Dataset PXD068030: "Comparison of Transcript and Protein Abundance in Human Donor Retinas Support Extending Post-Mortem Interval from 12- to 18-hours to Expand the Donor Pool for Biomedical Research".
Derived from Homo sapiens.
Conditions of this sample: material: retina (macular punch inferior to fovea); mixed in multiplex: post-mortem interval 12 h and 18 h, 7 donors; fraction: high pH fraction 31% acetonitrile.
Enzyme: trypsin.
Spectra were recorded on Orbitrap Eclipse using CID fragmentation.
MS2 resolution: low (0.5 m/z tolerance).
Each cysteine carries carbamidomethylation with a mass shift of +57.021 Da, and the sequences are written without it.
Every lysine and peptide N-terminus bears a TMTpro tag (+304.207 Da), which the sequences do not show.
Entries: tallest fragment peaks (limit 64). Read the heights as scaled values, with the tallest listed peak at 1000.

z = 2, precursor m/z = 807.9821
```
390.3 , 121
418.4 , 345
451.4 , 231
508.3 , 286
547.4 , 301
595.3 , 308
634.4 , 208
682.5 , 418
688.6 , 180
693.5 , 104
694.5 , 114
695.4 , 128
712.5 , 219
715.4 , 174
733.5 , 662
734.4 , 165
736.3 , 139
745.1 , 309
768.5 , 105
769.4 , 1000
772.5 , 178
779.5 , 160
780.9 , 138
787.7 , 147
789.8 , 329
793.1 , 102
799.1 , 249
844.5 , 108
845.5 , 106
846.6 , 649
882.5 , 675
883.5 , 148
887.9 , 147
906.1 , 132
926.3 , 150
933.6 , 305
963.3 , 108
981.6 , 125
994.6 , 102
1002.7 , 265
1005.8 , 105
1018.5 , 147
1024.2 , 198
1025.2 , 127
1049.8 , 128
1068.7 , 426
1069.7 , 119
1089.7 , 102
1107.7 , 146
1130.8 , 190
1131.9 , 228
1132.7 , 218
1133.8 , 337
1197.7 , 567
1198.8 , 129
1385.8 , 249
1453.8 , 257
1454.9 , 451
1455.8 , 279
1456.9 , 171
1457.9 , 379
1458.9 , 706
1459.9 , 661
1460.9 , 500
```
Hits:
1. IESVLSSSGK, probability 99%
Formula: C58[13C]14H125N13[15N]4O23 | Monoisotopic mass: 1613.9485 Da | Explained intensity: 49% | Bonds covered: 9 of 9 | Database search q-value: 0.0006 | From protein: Ganglioside GM2 activator (GM2A, P17900) | Position in protein: 170-179 | Residues the ladder does not order: none
Fragment annotation: 769.4 y5; 882.5 y6; 733.5 b4; 846.6 b5; 1197.7 y9; 1068.7 y8; 682.5 y4; 418.4 b1; 595.3 y3; 933.6 b6; 547.4 b2; 508.3 y2; 1002.7 b7-H2O; 799.1 precursor-H2O++; 451.4 y1; 634.4 b3; 715.4 b4-H2O; 734.4 b4 M+1; 883.5 y6 M+1; 1107.7 b8; 1198.8 y9 M+1; 981.6 y7; 390.3 a1; 1069.7 y8 M+1; 1089.7 b8-H2O